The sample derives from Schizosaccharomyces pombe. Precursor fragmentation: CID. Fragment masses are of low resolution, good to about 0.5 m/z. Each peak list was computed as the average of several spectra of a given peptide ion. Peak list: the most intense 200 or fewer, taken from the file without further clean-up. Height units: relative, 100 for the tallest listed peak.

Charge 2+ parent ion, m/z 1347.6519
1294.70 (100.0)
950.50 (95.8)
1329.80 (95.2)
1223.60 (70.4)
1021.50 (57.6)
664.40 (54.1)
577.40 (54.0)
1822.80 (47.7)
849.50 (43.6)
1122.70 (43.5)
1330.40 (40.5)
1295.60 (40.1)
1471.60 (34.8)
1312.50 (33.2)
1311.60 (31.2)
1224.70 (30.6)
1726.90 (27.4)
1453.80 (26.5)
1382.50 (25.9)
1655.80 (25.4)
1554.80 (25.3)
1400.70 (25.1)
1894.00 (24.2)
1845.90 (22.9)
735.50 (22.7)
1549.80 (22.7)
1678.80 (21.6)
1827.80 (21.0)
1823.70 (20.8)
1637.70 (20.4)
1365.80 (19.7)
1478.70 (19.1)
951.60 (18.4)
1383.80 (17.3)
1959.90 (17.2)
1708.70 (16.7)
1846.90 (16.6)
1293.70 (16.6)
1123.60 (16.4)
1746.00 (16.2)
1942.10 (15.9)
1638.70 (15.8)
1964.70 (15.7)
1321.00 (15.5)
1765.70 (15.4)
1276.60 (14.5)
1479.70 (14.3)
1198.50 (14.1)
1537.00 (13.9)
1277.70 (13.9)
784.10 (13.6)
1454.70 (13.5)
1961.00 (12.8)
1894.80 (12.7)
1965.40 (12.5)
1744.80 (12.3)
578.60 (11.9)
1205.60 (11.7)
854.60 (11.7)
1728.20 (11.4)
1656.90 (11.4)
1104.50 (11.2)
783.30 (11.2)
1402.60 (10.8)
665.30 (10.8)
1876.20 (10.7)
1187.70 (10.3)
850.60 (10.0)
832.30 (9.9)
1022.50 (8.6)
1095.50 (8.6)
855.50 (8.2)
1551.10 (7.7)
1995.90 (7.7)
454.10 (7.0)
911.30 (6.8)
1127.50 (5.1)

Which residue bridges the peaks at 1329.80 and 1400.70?
The peaks are 70.90 apart, matching alanine (A) with residue mass 71.04.

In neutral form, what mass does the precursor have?
2693.289 Da, i.e. (m/z − 1.00728) × 2.

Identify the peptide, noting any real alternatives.
ADNTSVAAAAGSEALAATTATNASPFSAR, probability 0.99

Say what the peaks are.
577.40 is y5, 578.60 is y5 iso1, 664.40 is y6, 665.30 is y6 iso1, 735.50 is y7, 849.50 is y8, 850.60 is y8 iso1, 854.60 is b10-H2O, 911.30 is b11-H2O, 950.50 is y9, 951.60 is y9 iso1, 1021.50 is y10, 1022.50 is y10 iso1, 1104.50 is y11-H2O, 1122.70 is y11, 1123.60 is y11 iso1, 1127.50 is b13-H2O, 1198.50 is b14-H2O, 1205.60 is y12-H2O, 1223.60 is y12, 1224.70 is y12 iso1, 1276.60 is y13-H2O, 1294.70 is y13, 1295.60 is y13 iso1, 1312.50 is y28 2+, 1329.80 is b15, 1365.80 is y14, 1400.70 is b16, 1453.80 is b17-H2O, 1478.70 is y15, 1479.70 is y15 iso1, 1549.80 is y16, 1554.80 is b18-H2O, 1655.80 is b19-H2O, 1656.90 is b19-H2O iso1, 1678.80 is y17, 1726.90 is b20-H2O, 1744.80 is b20, 1746.00 is b20 iso1, 1822.80 is y19, 1823.70 is y19 iso1, 1845.90 is b21, 1846.90 is b21 iso1, 1894.00 is y20, 1894.80 is y20 iso1, 1959.90 is b22, 1961.00 is b22 iso1

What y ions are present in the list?
y5, y6, y7, y8, y9, y10, y11, y12, y13, y14, y15, y16, y17, y19, y20 and y28.

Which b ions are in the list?
b15, b16, b20, b21 and b22.